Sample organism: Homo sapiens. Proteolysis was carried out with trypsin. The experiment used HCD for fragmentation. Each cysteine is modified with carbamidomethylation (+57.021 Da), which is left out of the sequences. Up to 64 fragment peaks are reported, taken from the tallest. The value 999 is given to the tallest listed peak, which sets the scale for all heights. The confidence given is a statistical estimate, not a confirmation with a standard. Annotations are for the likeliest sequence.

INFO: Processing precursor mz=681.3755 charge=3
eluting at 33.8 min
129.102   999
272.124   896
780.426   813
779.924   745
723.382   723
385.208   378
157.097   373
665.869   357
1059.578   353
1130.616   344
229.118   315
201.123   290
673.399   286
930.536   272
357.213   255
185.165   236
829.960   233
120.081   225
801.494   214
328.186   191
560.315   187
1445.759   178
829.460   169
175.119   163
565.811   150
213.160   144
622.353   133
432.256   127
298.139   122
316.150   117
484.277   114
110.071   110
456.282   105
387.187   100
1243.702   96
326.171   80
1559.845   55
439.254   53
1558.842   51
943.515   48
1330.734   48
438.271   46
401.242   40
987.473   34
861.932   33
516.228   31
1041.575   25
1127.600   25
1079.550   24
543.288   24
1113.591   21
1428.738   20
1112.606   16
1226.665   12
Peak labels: 175.119 = y1 +R, 432.256 = y4 +ASV, 560.315 = y5 +Q, 673.399 = y6 +L, 801.494 = y7 +K, 930.536 = y8 +E, 1059.578 = y9 +E, 1130.616 = y10 +A, 565.811 = y10^2, 1243.702 = y11 +L, 622.353 = y11^2, 1330.734 = y12 +S, 665.869 = y12^2, 1445.759 = y13 +N(+0.98), 723.382 = y13^2, 1558.842 = y14 +L, 779.924 = y14^2, 829.460 = y15^2 +V, 943.515 = y17^2 +DL, 157.097 = b2 +GV, 272.124 = b3 +D, 385.208 = b4 +L, 484.277 = b5 +V, 543.288 = y5-NH3, 1041.575 = y9-H2O, 1112.606 = y10-H2O, 1113.591 = y10-NH3, 1226.665 = y11-NH3, 1428.738 = y13-NH3, 129.102 = a2, 357.213 = a4, 456.282 = a5, 185.165 = internal LV-CO, 201.123 = internal SL, 213.160 = internal LV, 229.118 = internal DL, 298.139 = internal LN(+0.98)S-H2O, 316.150 = internal LN(+0.98)S, 328.186 = internal VDL, 387.187 = internal EEK, 780.426 = y14^2 13C, 829.960 = y15^2 13C, 1559.845 = y14 13C
What it could be:
1. GVDLVLN(+0.98)SLAEEKLQASVR	very high
Theoretical neutral mass: 2041.1055 Da
Intensity explained: 94%
Backbone bonds with an ion: 15 of 18
Protein's organism: Homo sapiens
Measured neutral mass: 2041.105 Da
Order not shown by the fragments: G1-V2, A16-V18